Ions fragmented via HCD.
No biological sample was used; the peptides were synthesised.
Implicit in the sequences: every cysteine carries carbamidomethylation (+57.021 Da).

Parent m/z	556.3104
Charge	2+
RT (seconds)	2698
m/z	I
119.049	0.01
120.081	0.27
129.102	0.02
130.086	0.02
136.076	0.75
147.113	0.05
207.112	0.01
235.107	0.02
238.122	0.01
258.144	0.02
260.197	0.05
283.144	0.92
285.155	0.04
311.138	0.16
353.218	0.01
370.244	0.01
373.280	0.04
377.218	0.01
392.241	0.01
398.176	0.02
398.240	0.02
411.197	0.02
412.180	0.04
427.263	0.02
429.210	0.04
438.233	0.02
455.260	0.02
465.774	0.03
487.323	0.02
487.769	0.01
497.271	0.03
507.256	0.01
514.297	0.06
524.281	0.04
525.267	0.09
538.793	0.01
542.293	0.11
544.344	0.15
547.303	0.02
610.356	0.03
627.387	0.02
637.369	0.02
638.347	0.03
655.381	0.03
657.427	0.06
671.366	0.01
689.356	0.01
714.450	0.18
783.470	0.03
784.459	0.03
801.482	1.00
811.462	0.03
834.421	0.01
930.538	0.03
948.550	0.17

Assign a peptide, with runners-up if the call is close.
YFSGLGNIIK
Conf.: 99%
Lower-ranked matches: none in contention

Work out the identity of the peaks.
147.113 -> y1 | 260.197 -> y2 | 373.280 -> y3 | 487.323 -> y4 | 544.344 -> y5 | 657.427 -> y6 | 714.450 -> y7 | 801.482 -> y8 | 948.550 -> y9 | 311.138 -> b2 | 129.102 -> y1-H2O | 130.086 -> y1-NH3 | 783.470 -> y8-H2O | 784.459 -> y8-NH3 | 392.241 -> y8-H2O++ | 930.538 -> y9-H2O | 465.774 -> y9-H2O++ | 834.421 -> b8-H2O | 283.144 -> a2 | 547.303 -> parent-H2O++ | 207.112 -> int(FS-CO) | 235.107 -> int(FS) | 258.144 -> int(SGL) | 285.155 -> int(LGN) | 398.240 -> int(LGNI) | 120.081 -> Imm-F | 136.076 -> Imm-Y